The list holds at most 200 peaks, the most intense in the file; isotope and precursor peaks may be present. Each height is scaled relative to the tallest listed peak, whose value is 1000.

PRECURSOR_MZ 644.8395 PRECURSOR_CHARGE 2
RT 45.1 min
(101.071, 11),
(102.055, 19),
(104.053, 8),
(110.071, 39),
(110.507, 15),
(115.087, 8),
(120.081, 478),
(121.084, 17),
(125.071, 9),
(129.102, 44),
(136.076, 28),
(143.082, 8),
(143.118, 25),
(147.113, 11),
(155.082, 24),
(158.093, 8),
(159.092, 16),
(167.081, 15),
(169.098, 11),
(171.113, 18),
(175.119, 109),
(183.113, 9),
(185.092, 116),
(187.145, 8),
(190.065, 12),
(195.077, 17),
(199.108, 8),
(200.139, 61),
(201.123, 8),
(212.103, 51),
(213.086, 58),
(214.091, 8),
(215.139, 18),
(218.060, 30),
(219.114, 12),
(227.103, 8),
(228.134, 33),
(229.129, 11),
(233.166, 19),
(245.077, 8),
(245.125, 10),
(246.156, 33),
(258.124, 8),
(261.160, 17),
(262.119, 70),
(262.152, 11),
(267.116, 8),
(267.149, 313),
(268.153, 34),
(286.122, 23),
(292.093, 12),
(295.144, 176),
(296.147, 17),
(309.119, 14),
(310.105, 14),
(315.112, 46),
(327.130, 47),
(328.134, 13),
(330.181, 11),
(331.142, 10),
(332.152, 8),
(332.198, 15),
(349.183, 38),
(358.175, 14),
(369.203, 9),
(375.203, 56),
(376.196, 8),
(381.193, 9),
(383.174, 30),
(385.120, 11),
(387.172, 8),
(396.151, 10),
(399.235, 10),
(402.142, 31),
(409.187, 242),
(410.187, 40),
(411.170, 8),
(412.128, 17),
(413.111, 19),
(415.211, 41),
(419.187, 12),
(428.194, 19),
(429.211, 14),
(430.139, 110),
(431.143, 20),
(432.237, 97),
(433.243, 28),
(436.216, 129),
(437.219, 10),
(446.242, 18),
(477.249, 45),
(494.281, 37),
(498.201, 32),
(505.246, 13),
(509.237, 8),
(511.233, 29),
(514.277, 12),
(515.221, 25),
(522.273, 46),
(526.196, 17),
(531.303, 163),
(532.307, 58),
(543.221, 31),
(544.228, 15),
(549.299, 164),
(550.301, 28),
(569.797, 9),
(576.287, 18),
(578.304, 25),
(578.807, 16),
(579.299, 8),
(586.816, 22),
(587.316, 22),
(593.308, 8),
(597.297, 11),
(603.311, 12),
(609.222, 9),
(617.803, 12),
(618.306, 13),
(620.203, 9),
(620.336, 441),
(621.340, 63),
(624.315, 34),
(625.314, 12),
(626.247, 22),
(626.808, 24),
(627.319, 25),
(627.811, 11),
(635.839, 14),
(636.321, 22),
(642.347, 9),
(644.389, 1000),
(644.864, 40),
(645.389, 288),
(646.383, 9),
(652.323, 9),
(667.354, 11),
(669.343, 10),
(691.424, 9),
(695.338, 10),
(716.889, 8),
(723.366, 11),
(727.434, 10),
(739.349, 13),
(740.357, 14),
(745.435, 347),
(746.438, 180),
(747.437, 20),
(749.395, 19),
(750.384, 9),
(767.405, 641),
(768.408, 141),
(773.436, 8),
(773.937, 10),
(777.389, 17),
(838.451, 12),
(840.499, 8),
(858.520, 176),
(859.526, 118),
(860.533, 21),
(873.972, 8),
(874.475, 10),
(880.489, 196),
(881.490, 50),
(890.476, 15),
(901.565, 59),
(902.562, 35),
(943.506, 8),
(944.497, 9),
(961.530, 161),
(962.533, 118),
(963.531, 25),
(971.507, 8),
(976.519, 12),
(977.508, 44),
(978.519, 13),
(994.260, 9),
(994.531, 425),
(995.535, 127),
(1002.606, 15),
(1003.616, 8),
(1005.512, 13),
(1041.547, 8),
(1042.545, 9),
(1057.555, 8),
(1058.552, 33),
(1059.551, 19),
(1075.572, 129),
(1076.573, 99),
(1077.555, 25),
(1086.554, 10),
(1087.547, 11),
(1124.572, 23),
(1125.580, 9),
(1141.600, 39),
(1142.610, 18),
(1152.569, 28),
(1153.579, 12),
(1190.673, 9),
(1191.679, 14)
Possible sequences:
1. FFNLFALSSSR (confidence 0.99)
Elemental formula: C61H89N15O16
Calculated mass: 1287.6612 Da
Precursor mass error: +2.5 ppm
Matched intensity: 46%
Bonds covered: 10 of 10
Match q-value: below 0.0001
Protein match: non-specific serine/threonine protein kinase (Amuc_1421, B2UKX1)
Protein positions: 353-363
Order taken from the database: none
Fragment annotation: 767.405 is y7+ | 120.081 is imm F | 620.336 is y6+ | 994.531 is y9+ | 267.149 is a2+ | 409.187 is b3+ | 880.489 is y8+ | 295.144 is b2+ | 549.299 is y5+ | 768.408 is y7+ M+1 | 436.216 is y4+ | 995.535 is y9+ M+1 | 175.119 is y1+ | 432.237 is y8-NH3++ | 262.119 is FN internal | 621.340 is y6+ M+1 | 200.139 is NL-CO internal | 375.203 is y7-H2O++ | 881.490 is y8+ M+1 | 522.273 is b4+ | 977.508 is y9-NH3+ | 410.187 is b3+ M+1 | 1141.600 is y10+ | 349.183 is y3+ | 268.153 is a2+ M+1 | 228.134 is NL internal | 550.301 is y5+ M+1 | 1124.572 is y10-NH3+ | 636.321 is p-NH3++ | 749.395 is y7-H2O+ | 233.166 is LF-CO internal | 1142.610 is y10+ M+1 | 446.242 is NLFA internal | 121.084 is imm F M+1 | 261.160 is LF internal | 296.147 is b2+ M+1 | 332.198 is LFA internal | 978.519 is y9-NH3+ M+1 | 505.246 is b4-NH3+ | 976.519 is y9-H2O+ | 219.114 is FA internal | 419.187 is y4-NH3+ | 603.311 is y6-NH3+ | 262.152 is y2+ | 669.343 is b5+ | 437.219 is y4+ M+1 | 245.125 is y2-NH3+ | 183.113 is LS-H2O internal | 381.193 is a3+ | 750.384 is y7-NH3+ | 1125.580 is y10-NH3+ M+1 | 158.093 is y1-NH3+ | 201.123 is LS internal

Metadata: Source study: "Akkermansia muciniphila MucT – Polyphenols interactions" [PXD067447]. Material from Akkermansia muciniphila ATCC BAA-835 was analysed. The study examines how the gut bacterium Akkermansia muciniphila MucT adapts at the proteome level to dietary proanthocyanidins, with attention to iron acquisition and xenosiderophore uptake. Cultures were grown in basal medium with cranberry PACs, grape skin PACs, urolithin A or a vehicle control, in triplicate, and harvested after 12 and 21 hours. The sample: strain: MucT (ATCC BAA-835); material: cells; medium: basal medium; treatment: vehicle control; time: 21 h. Proteolytic enzyme: trypsin. MS instrument: Orbitrap Exploris 480 | fragmentation: HCD.